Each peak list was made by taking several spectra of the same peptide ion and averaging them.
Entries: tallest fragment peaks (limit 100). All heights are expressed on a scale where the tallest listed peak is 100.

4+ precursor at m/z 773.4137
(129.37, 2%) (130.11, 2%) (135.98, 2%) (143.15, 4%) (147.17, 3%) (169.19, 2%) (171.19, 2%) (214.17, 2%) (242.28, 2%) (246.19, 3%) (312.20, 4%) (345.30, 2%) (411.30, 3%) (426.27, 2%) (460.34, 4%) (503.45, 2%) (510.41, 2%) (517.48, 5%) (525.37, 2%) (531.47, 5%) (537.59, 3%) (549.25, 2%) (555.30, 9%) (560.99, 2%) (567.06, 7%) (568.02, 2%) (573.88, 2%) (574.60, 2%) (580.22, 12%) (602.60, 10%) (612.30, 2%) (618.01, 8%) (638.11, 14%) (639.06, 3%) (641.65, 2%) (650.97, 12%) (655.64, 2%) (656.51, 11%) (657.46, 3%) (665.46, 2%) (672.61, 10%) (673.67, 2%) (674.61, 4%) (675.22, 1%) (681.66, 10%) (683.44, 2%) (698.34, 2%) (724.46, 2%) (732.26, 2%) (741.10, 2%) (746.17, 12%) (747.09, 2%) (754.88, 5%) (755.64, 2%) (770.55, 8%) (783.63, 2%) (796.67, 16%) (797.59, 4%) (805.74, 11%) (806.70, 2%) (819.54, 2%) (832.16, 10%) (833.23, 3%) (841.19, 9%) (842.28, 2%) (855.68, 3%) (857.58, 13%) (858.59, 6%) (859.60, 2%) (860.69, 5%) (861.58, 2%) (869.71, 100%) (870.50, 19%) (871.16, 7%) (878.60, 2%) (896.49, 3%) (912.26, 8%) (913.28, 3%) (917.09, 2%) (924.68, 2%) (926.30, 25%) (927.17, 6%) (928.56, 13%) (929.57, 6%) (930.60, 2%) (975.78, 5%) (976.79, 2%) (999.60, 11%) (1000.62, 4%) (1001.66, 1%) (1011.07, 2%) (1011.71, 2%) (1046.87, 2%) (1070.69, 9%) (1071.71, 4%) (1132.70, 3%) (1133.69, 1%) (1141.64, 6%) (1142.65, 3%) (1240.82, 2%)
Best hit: RGPGADGLATHVAASFTAGIVAAAASNPVDVVK
Certainty: 0.99
Mods: none
Explained intensity: 68%
Fragment matches:
147.17,y1 +K
246.19,y2 +V
345.30,y3 +V
460.34,y4 +D
656.51,y6 +PV
770.55,y7 +N
857.58,y8 +S
928.56,y9 +A
999.60,y10 +A
1070.69,y11 +A
1141.64,y12 +A
896.49,b10
517.48,b11^2 +H
1132.70,b12 +V
567.06,b12^2
602.60,b13^2 +A
638.11,b14^2 +A
681.66,b15^2 +S
754.88,b16^2 +F
805.74,b17^2 +T
841.19,b18^2 +A
869.71,b19^2 +G
580.22,b19^3
926.30,b20^2 +I
618.01,b20^3
975.78,b21^2 +V
650.97,b21^3
1046.87,b23^2 +AA
672.61,b15-H2O^2
796.67,b17-H2O^2
832.16,b18-H2O^2
411.30,a5
657.46,y6 iso1
858.59,y8 iso1
929.57,y9 iso1
1000.62,y10 iso1
1071.71,y11 iso1
1133.69,b12 iso1
1142.65,y12 iso1

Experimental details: This sample is of Zea mays origin. Peptide fragmentation: HCD. The fragment scans are low resolution (about ±0.5 m/z).